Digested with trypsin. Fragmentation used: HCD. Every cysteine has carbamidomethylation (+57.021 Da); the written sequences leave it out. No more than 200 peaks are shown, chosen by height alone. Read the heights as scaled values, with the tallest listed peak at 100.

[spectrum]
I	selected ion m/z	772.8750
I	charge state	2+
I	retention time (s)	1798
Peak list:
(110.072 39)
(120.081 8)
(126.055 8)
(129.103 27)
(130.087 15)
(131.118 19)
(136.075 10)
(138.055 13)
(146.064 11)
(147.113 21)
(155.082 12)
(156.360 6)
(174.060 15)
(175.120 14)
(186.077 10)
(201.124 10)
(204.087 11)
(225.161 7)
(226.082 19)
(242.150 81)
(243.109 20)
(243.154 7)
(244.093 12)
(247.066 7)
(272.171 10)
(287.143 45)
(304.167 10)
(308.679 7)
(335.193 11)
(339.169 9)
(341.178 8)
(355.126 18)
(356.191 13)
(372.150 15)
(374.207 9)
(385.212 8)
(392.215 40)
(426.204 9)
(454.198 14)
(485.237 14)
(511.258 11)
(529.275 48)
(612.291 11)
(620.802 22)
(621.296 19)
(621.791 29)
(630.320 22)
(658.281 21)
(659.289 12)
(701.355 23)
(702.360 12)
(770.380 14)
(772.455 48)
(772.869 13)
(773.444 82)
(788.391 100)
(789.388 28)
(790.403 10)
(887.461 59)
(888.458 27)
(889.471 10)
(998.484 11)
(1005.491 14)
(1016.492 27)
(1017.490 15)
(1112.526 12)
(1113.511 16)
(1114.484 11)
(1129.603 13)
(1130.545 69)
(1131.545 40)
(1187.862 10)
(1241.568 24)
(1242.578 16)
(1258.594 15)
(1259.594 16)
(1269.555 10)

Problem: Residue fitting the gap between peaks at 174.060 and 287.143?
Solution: The residue matching the gap of 113.083 is leucine or isoleucine (L/I), residue mass 113.084.

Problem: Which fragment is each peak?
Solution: y8+ 788.391, int. IQ 242.150, y11+ 1130.545, y9+ 887.461, y5+ 529.275, b2+ 287.143, y4+ 392.215, y11+ isotope 1131.545, imm(H) 110.072, y8+ isotope 789.388, y10+ 1016.492, y1-H2O+ 129.103, y9+ isotope 888.458, y12-NH3+ 1241.568, y7+ 701.355, y12-H2O++ 620.802, y6+ 630.320, b5+ 658.281, y1+ 147.113, int. QN 243.109, int. NE-H2O 226.082, y12-NH3++ 621.296, y12-NH3+ isotope 1242.578, y12+ isotope 1259.594, y11-NH3+ 1113.511, int. QNE 372.150, y12+ 1258.594, y10+ isotope 1017.490, y1-NH3+ 130.087, b1+ 174.060, int. IQNE 485.237, y8-H2O+ 770.380, int. IQN 356.191, prec++ 772.869, int. NE 244.093, b5+ isotope 659.289, y7+ isotope 702.360, y11-H2O+ 1112.526, y5-H2O+ 511.258, y10-H2O+ 998.484, y3+ 335.193, a1+ 146.064, y4-H2O+ 374.207, int. IQ isotope 243.154

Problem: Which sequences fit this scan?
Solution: (ac)-MIQNEVSATHGSTK, near certain, 99%

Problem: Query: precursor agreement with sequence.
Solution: Taking 772.8723 as the calculated m/z, the error equals +3.5 ppm.

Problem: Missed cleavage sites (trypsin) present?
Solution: There are none.